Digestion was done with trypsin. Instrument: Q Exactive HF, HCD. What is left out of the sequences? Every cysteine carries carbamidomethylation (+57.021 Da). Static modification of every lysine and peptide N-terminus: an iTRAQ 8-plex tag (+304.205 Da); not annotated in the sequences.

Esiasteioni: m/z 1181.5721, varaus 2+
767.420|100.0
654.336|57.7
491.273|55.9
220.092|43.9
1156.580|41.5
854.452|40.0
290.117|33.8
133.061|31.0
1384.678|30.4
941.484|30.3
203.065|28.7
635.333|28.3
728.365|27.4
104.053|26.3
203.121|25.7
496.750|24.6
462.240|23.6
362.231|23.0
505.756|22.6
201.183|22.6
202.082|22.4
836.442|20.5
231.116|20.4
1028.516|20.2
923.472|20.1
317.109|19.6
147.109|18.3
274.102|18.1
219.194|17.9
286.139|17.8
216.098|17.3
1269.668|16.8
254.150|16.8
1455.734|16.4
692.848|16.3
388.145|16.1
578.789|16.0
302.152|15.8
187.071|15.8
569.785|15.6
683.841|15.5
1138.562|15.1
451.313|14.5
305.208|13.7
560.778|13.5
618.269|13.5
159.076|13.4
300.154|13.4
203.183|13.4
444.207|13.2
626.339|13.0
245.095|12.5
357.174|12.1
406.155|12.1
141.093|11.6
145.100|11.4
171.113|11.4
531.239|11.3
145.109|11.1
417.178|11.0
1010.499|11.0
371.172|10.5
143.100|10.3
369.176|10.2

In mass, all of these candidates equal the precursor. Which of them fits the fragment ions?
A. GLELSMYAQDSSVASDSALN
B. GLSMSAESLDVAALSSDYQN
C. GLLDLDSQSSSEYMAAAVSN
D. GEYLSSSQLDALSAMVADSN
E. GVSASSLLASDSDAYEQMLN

Best fit: D
Totals of matched b and y ions: 2 for A, 2 for B, 3 for C, 14 for D and 2 for E.

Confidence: almost certain
Assigned peaks:
- 133.061: y1
- 220.092: y2
- 406.155: y4
- 362.231: b1
- 491.273: b2
- 654.336: b3
- 767.420: b4
- 854.452: b5
- 941.484: b6
- 1028.516: b7
- 1156.580: b8
- 1269.668: b9
- 1384.678: b10
- 1455.734: b11
- 202.082: y2-H2O
- 203.065: y2-NH3
- 317.109: y3-H2O
- 388.145: y4-H2O
- 836.442: b5-H2O
- 923.472: b6-H2O
- 1010.499: b7-H2O
- 1138.562: b8-H2O
- 626.339: a3
- 159.076: SA internal
- 171.113: VA internal
- 187.071: DA internal
- 203.121: MV-CO internal
- 216.098: SQ internal
- 231.116: MV internal
- 274.102: ADS internal
- 286.139: VAD internal
- 290.117: SAM internal
- 300.154: LDA internal
- 302.152: AMV internal
- 357.174: QLD internal
- 417.178: MVAD internal
- 444.207: SQLD internal
- 104.053: imm M